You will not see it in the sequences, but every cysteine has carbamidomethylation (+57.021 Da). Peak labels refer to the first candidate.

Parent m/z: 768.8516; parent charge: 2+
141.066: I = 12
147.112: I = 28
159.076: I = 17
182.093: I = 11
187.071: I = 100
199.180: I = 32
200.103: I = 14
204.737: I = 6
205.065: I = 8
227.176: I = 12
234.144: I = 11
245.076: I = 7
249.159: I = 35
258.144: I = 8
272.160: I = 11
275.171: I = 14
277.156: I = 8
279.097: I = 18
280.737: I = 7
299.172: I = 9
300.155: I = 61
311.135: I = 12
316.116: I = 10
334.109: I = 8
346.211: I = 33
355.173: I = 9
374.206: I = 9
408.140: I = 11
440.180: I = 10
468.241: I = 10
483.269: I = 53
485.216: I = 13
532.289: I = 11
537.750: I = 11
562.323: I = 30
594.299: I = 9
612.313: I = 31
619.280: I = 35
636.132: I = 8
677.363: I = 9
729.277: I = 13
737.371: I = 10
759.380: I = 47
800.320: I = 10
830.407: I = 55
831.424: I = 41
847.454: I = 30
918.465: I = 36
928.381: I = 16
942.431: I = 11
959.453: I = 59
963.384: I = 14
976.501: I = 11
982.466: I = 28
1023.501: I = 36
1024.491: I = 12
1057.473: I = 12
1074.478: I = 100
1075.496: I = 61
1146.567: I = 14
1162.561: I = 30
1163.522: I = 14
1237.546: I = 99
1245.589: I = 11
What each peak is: 147.112 y1, 275.171 y2, 346.211 y3, 483.269 y4, 612.313 y5, 759.380 y6, 830.407 y7, 959.453 y8, 1074.478 y9, 537.750 y9^2, 1237.546 y10, 619.280 y10^2, 187.071 b2, 300.155 b3, 258.144 y2-NH3, 594.299 y5-H2O, 942.431 y8-NH3, 1057.473 y9-NH3, 159.076 a2, 272.160 a3, 200.103 int. AQ, 245.076 int. DE, 249.159 int. IY-CO, 277.156 int. IY, 279.097 int. YD, 316.116 int. DEA, 408.140 int. YDE, 485.216 int. AFEH
Match: GEIYDEAFEHAQK - 99%
Modifications: none | Precursor mass error: -0.4 ppm | Intensity explained: 60% | Cleavages seen: 11 of 12 | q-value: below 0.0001
Another precursor seems to contribute: IIM[+15.9949]GEEGIDGGTISK/2 at m/z 768.38, with 227.176 b2, 234.144 y2, 562.323 y6, 847.454 y9, 976.501 y10, 1162.561 y12

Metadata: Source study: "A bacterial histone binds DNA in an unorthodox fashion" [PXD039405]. Digestion of the proteins employed trypsin. Fragmentation technique: HCD.